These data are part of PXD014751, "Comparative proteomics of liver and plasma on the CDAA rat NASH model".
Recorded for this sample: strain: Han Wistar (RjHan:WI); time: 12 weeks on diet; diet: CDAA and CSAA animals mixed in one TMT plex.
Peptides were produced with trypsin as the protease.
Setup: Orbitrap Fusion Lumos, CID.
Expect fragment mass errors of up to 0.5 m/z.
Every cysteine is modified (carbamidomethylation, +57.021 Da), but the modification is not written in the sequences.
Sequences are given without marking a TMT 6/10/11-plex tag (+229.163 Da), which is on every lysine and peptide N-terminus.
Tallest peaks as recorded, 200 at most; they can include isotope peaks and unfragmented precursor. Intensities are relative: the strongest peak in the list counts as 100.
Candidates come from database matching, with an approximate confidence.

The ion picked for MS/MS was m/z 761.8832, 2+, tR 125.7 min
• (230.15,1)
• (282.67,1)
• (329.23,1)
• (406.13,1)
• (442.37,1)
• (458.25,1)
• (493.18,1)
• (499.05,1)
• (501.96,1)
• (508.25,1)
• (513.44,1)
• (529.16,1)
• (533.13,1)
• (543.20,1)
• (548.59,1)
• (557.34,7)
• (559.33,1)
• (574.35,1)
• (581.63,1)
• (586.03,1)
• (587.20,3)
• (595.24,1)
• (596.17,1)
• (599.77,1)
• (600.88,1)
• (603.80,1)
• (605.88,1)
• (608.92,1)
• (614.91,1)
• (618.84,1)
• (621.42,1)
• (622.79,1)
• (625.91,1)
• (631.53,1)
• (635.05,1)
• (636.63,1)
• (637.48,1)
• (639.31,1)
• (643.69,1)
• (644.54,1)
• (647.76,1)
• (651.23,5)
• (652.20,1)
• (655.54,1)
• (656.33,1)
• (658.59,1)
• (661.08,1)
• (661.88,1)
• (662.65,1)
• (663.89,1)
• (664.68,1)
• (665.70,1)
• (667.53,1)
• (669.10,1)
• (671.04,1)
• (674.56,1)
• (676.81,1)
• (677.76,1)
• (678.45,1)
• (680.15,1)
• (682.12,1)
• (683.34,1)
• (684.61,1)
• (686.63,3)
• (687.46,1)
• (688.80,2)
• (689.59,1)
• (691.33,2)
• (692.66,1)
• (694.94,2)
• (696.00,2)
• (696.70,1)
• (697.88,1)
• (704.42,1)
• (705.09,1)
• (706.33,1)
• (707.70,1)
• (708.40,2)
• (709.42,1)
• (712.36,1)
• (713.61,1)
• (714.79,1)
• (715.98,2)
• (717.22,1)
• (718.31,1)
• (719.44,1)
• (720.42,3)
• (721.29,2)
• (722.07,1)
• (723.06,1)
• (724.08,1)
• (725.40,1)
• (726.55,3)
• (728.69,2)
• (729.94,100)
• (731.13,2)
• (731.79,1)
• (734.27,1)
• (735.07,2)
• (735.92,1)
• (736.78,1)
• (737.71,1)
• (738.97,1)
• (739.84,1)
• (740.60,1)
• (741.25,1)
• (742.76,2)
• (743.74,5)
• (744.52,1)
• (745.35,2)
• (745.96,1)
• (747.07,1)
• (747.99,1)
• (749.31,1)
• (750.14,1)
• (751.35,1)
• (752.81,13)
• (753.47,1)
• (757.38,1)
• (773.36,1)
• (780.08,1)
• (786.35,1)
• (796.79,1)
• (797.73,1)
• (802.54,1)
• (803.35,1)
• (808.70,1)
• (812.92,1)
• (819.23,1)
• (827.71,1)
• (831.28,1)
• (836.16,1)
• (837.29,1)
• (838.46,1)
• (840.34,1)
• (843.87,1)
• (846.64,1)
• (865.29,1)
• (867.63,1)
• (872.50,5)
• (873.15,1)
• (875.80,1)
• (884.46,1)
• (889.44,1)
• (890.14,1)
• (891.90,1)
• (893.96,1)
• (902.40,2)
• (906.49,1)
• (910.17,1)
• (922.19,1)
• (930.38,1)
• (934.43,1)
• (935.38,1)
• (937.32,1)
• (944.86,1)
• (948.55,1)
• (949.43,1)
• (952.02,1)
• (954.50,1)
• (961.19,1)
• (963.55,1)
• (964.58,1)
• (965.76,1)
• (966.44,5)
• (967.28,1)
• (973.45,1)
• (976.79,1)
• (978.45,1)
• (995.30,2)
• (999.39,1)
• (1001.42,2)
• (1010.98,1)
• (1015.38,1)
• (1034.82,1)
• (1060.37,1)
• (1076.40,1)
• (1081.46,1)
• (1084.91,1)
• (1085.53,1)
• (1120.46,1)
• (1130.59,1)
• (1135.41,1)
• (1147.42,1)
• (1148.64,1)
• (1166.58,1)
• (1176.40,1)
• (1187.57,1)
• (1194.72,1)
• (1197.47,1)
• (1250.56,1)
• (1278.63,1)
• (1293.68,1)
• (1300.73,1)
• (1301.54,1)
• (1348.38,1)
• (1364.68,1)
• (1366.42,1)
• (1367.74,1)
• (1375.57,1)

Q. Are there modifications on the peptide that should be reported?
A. Modified: yes (oxidation on M8).

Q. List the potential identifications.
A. VLDEADEM(ox)LSR
Posterior probability: 99%

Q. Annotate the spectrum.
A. b3 at 557.34, y5 at 651.23, y5 iso1 at 652.20, b4 at 686.63, b4 iso1 at 687.46, prec-H2O 2+ at 752.81, b6 at 872.50, y8 at 966.44, y8 iso1 at 967.28

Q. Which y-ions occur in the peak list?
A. y5 and y8.